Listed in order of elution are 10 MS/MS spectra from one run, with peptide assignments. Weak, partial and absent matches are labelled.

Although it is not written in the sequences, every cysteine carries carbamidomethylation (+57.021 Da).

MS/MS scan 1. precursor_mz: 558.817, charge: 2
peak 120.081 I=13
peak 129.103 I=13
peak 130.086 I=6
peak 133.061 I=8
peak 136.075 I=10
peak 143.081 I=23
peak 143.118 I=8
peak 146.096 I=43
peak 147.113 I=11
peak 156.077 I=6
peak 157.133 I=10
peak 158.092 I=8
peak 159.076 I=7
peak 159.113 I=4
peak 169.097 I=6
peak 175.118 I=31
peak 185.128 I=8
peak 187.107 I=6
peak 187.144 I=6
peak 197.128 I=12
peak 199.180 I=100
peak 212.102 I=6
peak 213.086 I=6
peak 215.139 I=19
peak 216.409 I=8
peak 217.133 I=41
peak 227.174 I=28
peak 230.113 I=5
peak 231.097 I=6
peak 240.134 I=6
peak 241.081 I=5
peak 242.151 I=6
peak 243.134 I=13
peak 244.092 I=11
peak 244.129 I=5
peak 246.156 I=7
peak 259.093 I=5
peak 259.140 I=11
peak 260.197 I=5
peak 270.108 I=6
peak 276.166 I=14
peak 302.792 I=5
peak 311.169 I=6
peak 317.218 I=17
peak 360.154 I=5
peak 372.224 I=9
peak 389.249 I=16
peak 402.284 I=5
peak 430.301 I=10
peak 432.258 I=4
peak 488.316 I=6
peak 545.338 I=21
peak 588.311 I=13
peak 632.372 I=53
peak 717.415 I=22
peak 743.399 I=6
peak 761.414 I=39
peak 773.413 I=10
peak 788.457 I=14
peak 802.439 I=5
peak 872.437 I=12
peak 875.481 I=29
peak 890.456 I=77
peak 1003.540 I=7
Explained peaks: 175.118 y1 +R, 276.166 y2 +T, 389.249 y3 +I, 488.316 y4 +V, 545.338 y5 +G, 632.372 y6 +S, 761.414 y7 +E, 890.456 y8 +E, 1003.540 y9 +L, 227.174 b2 +LL, 158.092 y1-17, 259.140 y2-17, 372.224 y3-17, 743.399 y7-18, 872.437 y8-18, 199.180 a2, 187.144 int. IT-28, 197.128 int. IT-18, 215.139 int. IT, 231.097 int. EE-28, 241.081 int. EE-18, 243.134 int. LE, 244.129 int. SGV, 259.093 int. EE
Best match: LLEESGVITR
Certainty: near certain
Probably co-isolated: AAVSAGTELGLK, 2+, precursor 558.82. Ions: 143.081 b2, 147.113 y1, 242.151 b3, 260.197 y2, 317.218 y3, 430.301 y4, 717.415 y7, 875.481 y9

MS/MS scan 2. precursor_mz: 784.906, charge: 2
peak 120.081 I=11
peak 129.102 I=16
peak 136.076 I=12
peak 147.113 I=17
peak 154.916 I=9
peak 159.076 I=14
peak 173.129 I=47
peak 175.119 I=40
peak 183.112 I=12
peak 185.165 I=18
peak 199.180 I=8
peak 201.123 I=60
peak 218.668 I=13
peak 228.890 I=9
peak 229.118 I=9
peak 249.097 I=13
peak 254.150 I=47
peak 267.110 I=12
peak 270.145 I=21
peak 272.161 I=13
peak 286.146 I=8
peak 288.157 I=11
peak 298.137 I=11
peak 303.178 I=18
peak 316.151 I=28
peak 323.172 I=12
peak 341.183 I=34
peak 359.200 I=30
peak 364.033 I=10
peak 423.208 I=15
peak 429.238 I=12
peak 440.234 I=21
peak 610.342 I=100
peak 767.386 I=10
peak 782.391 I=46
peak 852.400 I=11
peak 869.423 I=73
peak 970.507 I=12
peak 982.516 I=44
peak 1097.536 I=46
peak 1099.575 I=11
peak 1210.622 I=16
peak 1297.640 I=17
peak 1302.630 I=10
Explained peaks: 175.119 y1 +R, 303.178 y2 +Q, 440.234 y3 +H, 610.342 y5 +GL, 782.391 y7 +GD, 869.423 y8 +S, 982.516 y9 +L, 1097.536 y10 +D, 1210.622 y11 +L, 1297.640 y12 +S, 159.076 b2 +AS, 272.161 b3 +L, 423.208 y3-17, 852.400 y8-17, 254.150 b3-18, 341.183 b4-18, 173.129 int. SL-28, 183.112 int. SL-18, 201.123 int. SL, 229.118 int. LD, 270.145 int. SLS-18, 288.157 int. SLS, 316.151 int. SLD, 429.238 int. LSLD
Best match: ASLSLDLSGDGLHQR
Certainty: near certain

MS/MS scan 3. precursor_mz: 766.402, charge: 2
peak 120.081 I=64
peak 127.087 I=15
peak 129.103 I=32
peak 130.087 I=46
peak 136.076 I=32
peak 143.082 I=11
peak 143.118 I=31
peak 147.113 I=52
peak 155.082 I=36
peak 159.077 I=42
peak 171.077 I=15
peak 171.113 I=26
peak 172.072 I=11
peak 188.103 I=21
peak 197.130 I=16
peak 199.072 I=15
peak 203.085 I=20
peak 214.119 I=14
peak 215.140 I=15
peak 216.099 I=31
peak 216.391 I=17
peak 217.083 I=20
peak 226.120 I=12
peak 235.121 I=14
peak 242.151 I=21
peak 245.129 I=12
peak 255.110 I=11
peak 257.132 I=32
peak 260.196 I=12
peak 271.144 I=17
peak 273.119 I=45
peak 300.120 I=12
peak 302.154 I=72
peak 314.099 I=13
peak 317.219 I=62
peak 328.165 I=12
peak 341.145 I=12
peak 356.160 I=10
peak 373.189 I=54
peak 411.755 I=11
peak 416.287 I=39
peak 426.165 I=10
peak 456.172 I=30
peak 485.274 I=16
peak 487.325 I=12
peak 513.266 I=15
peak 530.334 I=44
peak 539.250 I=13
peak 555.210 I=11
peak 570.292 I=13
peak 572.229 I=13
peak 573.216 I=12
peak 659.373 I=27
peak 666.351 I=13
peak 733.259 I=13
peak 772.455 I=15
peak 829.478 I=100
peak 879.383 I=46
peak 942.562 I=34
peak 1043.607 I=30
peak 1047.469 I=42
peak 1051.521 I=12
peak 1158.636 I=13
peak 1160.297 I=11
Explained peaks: 147.113 y1 +K, 260.196 y2 +I, 317.219 y3 +G, 416.287 y4 +V, 530.334 y5 +N, 659.373 y6 +E, 772.455 y7 +L, 829.478 y8 +G, 942.562 y9 +L, 1043.607 y10 +T, 1158.636 y11 +D, 159.077 b2 +TG, 273.119 b3 +N, 129.103 y1-18, 130.087 y1-17, 255.110 b3-18, 356.160 b4-18, 572.229 b6-18, 573.216 b6-17
Best match: TGNTDTLGLENVGIK
Certainty: near certain

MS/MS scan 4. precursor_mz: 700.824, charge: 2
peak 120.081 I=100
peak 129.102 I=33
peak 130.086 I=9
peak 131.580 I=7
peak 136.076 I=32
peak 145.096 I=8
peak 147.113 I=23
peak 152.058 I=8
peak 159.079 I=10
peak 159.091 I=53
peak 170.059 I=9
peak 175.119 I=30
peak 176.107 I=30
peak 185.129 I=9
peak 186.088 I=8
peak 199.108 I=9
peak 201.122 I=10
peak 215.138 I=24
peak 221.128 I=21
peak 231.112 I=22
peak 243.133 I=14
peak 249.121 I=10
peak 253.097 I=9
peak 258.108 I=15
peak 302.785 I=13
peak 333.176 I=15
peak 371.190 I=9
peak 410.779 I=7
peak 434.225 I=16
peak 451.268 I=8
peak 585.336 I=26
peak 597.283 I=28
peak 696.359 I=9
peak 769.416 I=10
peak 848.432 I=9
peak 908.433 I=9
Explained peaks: 147.113 y1 +K, 333.176 y3 +GE, 434.225 y4 +T, 597.283 y5 +Y, 696.359 y6 +V, 243.133 b2 +IE, 129.102 y1-18, 130.086 y1-17, 908.433 y8-64, 215.138 a2, 136.076 imm. Y, 159.091 imm. W
Best match: IEWM[+15.9949]EVYTGEK
Certainty: near certain

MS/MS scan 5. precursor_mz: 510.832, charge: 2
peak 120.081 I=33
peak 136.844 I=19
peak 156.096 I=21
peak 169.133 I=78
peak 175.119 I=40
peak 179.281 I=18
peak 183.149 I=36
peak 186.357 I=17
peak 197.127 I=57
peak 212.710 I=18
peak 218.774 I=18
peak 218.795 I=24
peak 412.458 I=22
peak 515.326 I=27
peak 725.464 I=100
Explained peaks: 175.119 y1 +R, 515.326 y5, 725.464 y7 +PL, 197.127 b2 +VP, 169.133 a2
Best match: VPVPLVGALR
Certainty: very likely

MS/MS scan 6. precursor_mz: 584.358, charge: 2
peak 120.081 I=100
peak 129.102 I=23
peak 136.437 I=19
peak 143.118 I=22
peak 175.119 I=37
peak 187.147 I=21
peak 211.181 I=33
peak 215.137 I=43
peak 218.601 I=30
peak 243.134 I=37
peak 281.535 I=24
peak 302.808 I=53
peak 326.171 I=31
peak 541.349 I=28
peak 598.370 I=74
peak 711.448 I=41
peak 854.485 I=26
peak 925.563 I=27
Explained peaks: 175.119 y1 +R, 541.349 y5, 598.370 y6 +G, 711.448 y7 +L, 243.134 b2 +IE, 326.171 b3-18, 215.137 a2
Best match: IETLLGPIVGR
Certainty: near certain

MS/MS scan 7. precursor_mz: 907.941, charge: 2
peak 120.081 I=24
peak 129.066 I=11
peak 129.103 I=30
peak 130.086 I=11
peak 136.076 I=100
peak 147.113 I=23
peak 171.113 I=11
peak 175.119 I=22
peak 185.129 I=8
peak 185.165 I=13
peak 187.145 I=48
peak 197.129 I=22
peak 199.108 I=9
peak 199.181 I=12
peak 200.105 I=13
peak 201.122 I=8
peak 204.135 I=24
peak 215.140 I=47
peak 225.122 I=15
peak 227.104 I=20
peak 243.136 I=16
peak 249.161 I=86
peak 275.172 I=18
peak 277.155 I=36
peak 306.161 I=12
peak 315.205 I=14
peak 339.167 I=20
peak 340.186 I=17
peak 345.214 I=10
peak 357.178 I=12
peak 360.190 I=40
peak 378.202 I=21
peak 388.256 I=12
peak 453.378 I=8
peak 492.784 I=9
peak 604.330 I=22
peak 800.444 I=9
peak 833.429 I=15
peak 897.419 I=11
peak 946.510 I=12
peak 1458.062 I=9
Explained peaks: 147.113 y1 +K, 204.135 y2 +G, 275.172 y3 +A, 388.256 y4 +L, 604.330 y6 +SE, 277.155 b2 +YI, 378.202 b3 +T, 129.103 y1-18, 130.086 y1-17, 360.190 b3-18, 249.161 a2, 129.066 int. AG, 185.129 int. LA, 187.145 int. IT-28, 197.129 int. IT-18, 201.122 int. LS, 215.140 int. IT, 225.122 int. IE-18, 243.136 int. IE, 136.076 imm. Y
Best match: YITIEDSEM[+15.9949]LSELAGK
Certainty: very likely

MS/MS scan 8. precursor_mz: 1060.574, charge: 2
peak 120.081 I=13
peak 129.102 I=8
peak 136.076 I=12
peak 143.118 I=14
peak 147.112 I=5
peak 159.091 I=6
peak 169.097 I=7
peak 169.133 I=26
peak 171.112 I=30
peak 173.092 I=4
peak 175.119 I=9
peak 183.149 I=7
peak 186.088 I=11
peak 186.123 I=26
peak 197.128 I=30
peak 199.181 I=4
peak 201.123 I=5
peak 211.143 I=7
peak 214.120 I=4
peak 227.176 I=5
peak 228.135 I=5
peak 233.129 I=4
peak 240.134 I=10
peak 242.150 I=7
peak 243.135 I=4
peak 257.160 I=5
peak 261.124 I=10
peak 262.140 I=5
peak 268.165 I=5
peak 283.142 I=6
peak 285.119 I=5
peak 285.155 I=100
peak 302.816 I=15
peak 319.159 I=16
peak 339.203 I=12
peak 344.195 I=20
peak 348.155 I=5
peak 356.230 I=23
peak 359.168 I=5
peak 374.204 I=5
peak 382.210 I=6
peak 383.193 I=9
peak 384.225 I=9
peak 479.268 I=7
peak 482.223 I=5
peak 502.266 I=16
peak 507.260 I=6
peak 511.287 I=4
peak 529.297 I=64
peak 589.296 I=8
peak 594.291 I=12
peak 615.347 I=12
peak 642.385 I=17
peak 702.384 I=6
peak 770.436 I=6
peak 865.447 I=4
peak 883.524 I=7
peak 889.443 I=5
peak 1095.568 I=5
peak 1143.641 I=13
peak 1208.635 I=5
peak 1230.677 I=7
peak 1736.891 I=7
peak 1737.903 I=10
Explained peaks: 147.112 y1 +K, 262.140 y2 +D, 319.159 y3 +G, 529.297 y5 +PI, 642.385 y6 +L, 770.436 y7 +Q, 883.524 y8 +L, 1143.641 y10 +PY, 1230.677 y11 +S, 171.112 b2 +VA, 285.155 b3 +N, 384.225 b4 +V, 129.102 y1-18, 511.287 y5-18, 143.118 a2, 257.160 a3, 356.230 a4, 169.133 int. VP-28, 183.149 int. LP-28, 186.088 int. AN, 186.123 int. NV-28, 197.128 int. VP, 211.143 int. LP, 214.120 int. NV, 233.129 int. PY-28, 242.150 int. LQ, 261.124 int. PY, 268.165 int. PIG, 339.203 int. QLP, 344.195 int. PVF, 348.155 int. YSP, 374.204 int. PYL, 382.210 int. ANVP, 383.193 int. PIGD, 502.266 int. PYLQ, 507.260 int. PVFY, 594.291 int. PVFYS, 615.347 int. PYLQL, 120.081 imm. F, 136.076 imm. Y
Best match: VANVPVFYSPYLQLPIGDK
Certainty: near certain

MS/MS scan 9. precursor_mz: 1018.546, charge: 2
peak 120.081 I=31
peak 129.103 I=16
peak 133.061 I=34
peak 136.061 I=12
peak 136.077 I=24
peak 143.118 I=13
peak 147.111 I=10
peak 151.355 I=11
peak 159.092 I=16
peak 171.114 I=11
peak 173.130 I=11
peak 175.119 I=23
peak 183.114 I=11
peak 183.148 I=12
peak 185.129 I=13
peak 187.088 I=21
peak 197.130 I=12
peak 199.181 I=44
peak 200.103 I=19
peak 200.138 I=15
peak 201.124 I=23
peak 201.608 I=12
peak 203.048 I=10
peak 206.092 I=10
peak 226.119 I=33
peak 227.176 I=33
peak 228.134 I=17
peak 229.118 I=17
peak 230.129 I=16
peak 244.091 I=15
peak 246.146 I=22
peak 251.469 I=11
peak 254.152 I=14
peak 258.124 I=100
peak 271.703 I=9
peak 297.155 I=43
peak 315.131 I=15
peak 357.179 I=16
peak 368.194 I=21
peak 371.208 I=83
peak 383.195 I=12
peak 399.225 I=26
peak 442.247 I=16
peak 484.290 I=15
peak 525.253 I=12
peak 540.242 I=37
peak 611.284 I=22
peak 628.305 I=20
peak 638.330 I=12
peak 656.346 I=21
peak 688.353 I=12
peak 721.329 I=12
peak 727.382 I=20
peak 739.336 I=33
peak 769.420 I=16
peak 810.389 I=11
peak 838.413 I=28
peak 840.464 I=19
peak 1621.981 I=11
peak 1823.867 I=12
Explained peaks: 133.061 y1 +N, 246.146 y2 +I, 258.124 b2 +AW, 371.208 b3 +L, 484.290 b4 +I, 656.346 b6 +GD, 769.420 b7 +I, 840.464 b8 +A, 228.134 y2-18, 229.118 y2-17, 638.330 b6-18, 230.129 a2, 200.103 int. AAG, 244.091 int. AGD, 297.155 int. APQ, 315.131 int. DAQ, 357.179 int. GDIA, 368.194 int. APQA, 399.225 int. LIGD, 540.242 int. PQAAGD, 159.092 imm. W
Best match: AWLIGDIAPQAAGDAQVIIN
Certainty: very likely

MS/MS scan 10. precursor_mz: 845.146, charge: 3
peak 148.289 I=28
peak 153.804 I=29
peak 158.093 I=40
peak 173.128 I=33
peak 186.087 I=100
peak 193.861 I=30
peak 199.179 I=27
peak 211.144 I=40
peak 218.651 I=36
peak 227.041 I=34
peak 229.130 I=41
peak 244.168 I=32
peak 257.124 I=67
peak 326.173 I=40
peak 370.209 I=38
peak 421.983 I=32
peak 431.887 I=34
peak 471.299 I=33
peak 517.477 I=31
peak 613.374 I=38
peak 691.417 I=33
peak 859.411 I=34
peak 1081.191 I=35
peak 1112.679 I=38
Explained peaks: 244.168 y2 +PK, 186.087 b2 +NA, 257.124 b3 +A, 370.209 b4 +L, 158.093 a2, 229.130 a3, 326.173 int. EPV, 471.299 int. PILF, 613.374 int. PILFAA
Best match: NAALPILFAAILAEEPVELTNVPK
Certainty: toss-up

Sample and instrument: The study's record names Candida albicans and Proteus mirabilis HI4320. Sample conditions: strain: HI4320; medium: KBM cell culture medium; treatment: none (unconditioned medium); time: 5 h. Enzyme: trypsin. The data come from Q Exactive HF.